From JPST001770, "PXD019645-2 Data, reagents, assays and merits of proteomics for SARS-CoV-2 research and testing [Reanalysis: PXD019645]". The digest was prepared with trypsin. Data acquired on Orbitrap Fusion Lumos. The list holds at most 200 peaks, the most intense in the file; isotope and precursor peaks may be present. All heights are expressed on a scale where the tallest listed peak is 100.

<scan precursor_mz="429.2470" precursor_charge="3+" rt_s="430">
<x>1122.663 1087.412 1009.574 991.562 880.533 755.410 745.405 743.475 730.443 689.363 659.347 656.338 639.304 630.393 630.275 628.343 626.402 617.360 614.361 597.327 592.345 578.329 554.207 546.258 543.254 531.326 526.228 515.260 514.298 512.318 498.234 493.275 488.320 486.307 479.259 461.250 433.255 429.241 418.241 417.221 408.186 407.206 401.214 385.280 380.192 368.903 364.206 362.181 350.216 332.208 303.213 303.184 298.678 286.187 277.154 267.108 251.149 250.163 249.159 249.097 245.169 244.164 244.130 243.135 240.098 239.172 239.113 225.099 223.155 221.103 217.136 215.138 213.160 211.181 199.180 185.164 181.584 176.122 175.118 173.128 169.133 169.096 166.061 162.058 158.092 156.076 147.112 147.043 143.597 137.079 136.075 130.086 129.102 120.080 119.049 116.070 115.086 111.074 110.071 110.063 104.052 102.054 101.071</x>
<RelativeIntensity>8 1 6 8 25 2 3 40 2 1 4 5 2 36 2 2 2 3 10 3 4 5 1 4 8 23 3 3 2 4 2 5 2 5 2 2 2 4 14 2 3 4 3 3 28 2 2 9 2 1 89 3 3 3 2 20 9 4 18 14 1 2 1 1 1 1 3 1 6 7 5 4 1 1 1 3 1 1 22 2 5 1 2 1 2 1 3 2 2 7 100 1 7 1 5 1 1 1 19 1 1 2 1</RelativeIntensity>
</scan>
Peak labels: 175.118 y1; 303.213 y2; 418.241 y3; 531.326 y4; 630.393 y5; 743.475 y6; 880.533 y7; 1009.574 y8; 1122.663 y9; 277.154 b2; 543.254 b4; 656.338 b5; 755.410 b6; 158.092 y1-NH3; 286.187 y2-NH3; 143.597 y2-NH3++; 401.214 y3-NH3; 514.298 y4-NH3; 991.562 y8-H2O; 249.159 a2; 515.260 a4; 628.343 a5; 185.164 int. LV-CO; 213.160 int. LV; 215.138 int. LE-CO; 223.155 int. HL-CO; 239.113 int. EH-CO; 243.135 int. LE; 244.130 int. DK; 249.097 int. EH-H2O; 251.149 int. HL; 267.108 int. EH; 350.216 int. HLV; 362.181 int. LEH-H2O; 380.192 int. LEH; 479.259 int. EHLV; 493.275 int. LEHL; 102.054 imm E; 110.071 imm H; 136.075 imm Y; 111.074 imm H 13C; 137.079 imm Y 13C; 176.122 y1 13C; 250.163 a2 13C
Plausible peptides:
* YLEHLVIDKR (prob. 99%)
PTMs: none
Formula: C59H96N16O16
Calculated monoisotopic mass: 1284.7190 Da
Precursor error: +0.1 ppm
Cleavages seen: 9 of 9